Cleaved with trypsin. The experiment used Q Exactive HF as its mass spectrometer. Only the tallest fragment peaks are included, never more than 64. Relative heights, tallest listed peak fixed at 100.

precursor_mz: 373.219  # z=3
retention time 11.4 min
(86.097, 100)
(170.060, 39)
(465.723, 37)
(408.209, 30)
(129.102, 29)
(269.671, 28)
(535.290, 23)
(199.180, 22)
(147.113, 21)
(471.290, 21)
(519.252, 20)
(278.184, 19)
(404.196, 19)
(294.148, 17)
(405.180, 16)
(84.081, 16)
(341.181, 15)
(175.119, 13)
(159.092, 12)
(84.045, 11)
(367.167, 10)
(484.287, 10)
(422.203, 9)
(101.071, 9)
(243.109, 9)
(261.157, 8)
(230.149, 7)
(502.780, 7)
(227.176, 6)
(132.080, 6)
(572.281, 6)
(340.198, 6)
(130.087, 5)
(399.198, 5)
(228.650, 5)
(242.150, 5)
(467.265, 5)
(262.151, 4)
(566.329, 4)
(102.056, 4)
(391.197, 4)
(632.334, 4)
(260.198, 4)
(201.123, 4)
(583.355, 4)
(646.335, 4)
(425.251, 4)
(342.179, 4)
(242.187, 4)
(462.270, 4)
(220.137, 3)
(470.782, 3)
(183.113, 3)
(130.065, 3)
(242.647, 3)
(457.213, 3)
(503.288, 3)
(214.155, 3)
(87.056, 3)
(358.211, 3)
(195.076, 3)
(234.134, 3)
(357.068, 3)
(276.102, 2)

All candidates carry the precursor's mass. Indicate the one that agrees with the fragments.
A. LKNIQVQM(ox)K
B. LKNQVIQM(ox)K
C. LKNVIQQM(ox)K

Option B, LKNQVIQM(ox)K. Looking at matched b and y ions, we get 5 for A, 9 for B and 5 for C.

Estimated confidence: 99%
Identified fragments: y1 at 147.11; y2 at 294.15; y3 at 422.20; y4 at 535.29; y8²⁺ at 502.78; b2 at 242.19; b4 at 484.29; b4²⁺ at 242.65; b5 at 583.36; y1-H2O at 129.10; y1-NH3 at 130.09; y2-CH4SO at 230.15; y3-CH4SO at 358.21; y3-H2O at 404.20; y3-NH3 at 405.18; y4-CH4SO at 471.29; y8-CH4SO²⁺ at 470.78; b4-NH3 at 467.27; b4-NH3²⁺ at 234.13; b5-NH3 at 566.33; internal NQV at 342.18; immonium Q-NH3 at 84.05; immonium K-NH3 at 84.08; immonium L/I at 86.10; immonium N at 87.06; immonium Q at 101.07